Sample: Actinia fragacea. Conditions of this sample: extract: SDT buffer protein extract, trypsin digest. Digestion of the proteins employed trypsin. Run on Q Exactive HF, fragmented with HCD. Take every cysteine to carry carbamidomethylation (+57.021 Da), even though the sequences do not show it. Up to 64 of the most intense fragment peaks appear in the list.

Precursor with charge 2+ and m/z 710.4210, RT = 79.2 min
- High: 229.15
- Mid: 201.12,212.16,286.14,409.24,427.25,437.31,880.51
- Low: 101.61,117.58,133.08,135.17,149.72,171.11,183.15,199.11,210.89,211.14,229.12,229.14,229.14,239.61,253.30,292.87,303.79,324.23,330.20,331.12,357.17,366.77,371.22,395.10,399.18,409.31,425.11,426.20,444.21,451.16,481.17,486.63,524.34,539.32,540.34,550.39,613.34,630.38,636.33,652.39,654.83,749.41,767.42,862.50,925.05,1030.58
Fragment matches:
171.11,internal LG
199.11,internal PT
201.12,a2
211.14,y2-H2O
229.12,b2
229.15,y2
286.14,b3
324.23,internal PLL
330.20,y3
357.17,b4
409.24,y4-H2O
426.20,b5-H2O
427.25,y4
437.31,internal PLLL
444.21,b5
540.34,y5
550.39,internal PLLLI
636.33,b7-H2O
749.41,b8-H2O
767.42,b8
862.50,b9-H2O
880.51,b9
Ranking:
#1 DLGASPLLLIPTPL | almost certain
Mods: none
Formula: C67H114N14O19
Monoisotopic mass: 1418.8385 Da
Precursor error: -7.8 ppm
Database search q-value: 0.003
Protein match: beta-N-acetylhexosaminidase (LOC116300354, A0A6P8IC66)
Neutral mass: 1418.827 Da
Specificity: one end was not made by the enzyme
Order not fixed by the main ion series: D1-L2, P6-L8, P13-L14